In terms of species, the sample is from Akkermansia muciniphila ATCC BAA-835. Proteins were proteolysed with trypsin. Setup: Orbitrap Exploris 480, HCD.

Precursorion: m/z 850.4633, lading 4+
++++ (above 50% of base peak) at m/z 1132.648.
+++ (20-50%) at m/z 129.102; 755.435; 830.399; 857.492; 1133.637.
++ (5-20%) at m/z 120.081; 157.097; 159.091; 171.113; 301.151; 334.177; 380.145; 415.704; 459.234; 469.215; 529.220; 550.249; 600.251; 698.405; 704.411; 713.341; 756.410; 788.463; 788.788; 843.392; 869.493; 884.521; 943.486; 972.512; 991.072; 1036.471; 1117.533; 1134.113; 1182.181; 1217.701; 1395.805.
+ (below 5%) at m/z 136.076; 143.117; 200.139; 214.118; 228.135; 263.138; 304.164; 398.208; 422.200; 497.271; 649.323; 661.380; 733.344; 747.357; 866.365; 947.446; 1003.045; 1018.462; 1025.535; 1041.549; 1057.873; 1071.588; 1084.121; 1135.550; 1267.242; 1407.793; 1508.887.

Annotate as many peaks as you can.
857.492 (y8), 972.512 (y9), 1071.588 (y10), 1395.805 (y13), 698.405 (y13^2), 1508.887 (y14), 884.521 (y16^2), 991.072 (y18^2), 1084.121 (y20^2), 1132.648 (y21^2), 755.435 (y21^3), 1182.181 (y22^2), 788.463 (y22^3), 1217.701 (y23^2), 1267.242 (y24^2), 157.097 (b2), 214.118 (b3), 301.151 (b4), 866.365 (b8), 1036.471 (b10), 1135.550 (b11), 469.215 (b5-18), 1018.462 (b10-18), 1117.533 (b11-18), 129.102 (a2), 143.117 (internal VA-28), 171.113 (internal VA), 200.139 (internal VQ-28), 228.135 (internal VQ), 263.138 (internal YV), 334.177 (internal YVA), 380.145 (internal SEY), 497.271 (internal PSVNV), 136.076 (immonium Y), 159.091 (immonium W)

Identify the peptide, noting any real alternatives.
GVGSWSEYVAVPSVNVMKLPVKVDPVQAAMLK - confident, 98%

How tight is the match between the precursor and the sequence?
Calculated m/z 850.4608 implies an error of +2.9 ppm.

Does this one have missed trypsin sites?
The peptide has 2, after K18 and K22.

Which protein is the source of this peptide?
enoyl-[acyl-carrier-protein] reductase (Amuc_1190, B2URD0), residues 94 to 125.

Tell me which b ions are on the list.
b2, b3, b4, b8, b10 and b11.